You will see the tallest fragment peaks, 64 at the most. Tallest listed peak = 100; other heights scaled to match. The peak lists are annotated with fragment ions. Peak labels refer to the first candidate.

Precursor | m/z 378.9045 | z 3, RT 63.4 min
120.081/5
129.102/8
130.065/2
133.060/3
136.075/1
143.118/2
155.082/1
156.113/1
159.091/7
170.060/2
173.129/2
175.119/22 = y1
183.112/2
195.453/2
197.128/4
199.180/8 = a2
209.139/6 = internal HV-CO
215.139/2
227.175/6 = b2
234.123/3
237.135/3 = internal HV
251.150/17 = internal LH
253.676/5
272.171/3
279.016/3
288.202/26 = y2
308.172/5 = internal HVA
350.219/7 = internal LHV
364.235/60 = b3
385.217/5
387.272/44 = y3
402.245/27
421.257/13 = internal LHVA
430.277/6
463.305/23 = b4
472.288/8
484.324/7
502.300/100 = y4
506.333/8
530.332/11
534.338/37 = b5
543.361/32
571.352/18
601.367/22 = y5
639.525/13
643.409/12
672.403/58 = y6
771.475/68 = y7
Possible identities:
1. ILHVAVDVIR 0.99
Formula: C52H91N15O13
Share of listed intensity explained: 72%
Backbone bonds with an ion: 8 of 9
From protein: Prostaglandin G/H synthase 1 (PTGS1, P23219)
Location: 443-452
Species: Homo sapiens
Precursor neutral mass: 1133.692 Da
Residues the ladder does not order: none

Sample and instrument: The sample comes from Homo sapiens. The sample: clinical group: ovarian cancer metastasis; extract: ECM enrichment, urea solubilization, trypsin digest. The enzyme used for digestion was trypsin. Instrument of acquisition: Q Exactive.